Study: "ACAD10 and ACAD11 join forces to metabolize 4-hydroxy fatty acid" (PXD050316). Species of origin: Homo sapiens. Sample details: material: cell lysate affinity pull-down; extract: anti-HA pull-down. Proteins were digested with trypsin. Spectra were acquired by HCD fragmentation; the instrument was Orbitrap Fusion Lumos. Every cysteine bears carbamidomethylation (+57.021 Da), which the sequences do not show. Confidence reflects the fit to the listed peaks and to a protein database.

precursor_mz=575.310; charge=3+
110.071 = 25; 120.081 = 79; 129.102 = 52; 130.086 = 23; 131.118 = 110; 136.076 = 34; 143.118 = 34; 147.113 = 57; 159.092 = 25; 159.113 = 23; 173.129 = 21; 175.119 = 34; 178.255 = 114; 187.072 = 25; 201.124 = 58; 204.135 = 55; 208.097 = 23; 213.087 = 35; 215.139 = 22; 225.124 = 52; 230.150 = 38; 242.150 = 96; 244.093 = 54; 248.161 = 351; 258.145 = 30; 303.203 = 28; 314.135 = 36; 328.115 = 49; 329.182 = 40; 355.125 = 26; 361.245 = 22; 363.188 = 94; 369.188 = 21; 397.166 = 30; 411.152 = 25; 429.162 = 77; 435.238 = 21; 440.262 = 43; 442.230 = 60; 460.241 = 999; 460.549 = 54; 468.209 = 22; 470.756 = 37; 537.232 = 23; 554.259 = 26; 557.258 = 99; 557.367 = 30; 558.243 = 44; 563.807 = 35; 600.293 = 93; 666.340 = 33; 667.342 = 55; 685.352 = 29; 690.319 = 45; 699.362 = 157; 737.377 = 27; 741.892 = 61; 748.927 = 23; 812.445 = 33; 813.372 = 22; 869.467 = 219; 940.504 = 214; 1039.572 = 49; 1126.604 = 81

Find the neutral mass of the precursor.
Subtract 1.00728 from the m/z and multiply the result by 3: 1722.908 Da.

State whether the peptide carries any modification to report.
No, there is none to report.

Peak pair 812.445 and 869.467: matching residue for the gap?
They sit 57.022 apart, and that matches glycine (G) (residue mass 57.021).

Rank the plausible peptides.
LQGEGLSVAGIVCHVGK, near certain, 99%

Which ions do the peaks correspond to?
147.11 is y1+ +K; 204.14 is y2+ +G; 303.20 is y3+ +V; 440.26 is y4+ +H; 600.29 is y5+ +C; 699.36 is y6+ +V; 812.45 is y7+ +I; 869.47 is y8+ +G; 435.24 is y8++; 940.50 is y9+ +A; 470.76 is y9++; 1039.57 is y10+ +V; 1126.60 is y11+ +S; 563.81 is y11++; 741.89 is y15++; 242.15 is b2+ +LQ; 685.35 is b7+; 129.10 is y1-H2O+; 130.09 is y1-NH3+; 225.12 is b2-NH3+; 468.21 is b5-NH3+; 667.34 is b7-H2O+; 244.09 is internal GEG; 258.15 is internal GLS; 397.17 is internal VCH; 110.07 is imm. H

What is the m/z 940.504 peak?
m/z 940.504 represents y9+, namely the last 9 residues (AGIVCHVGK), charge 1+.

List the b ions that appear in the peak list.
b2 and b7.

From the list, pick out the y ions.
y1, y2, y3, y4, y5, y6, y7, y8, y9, y10, y11 and y15.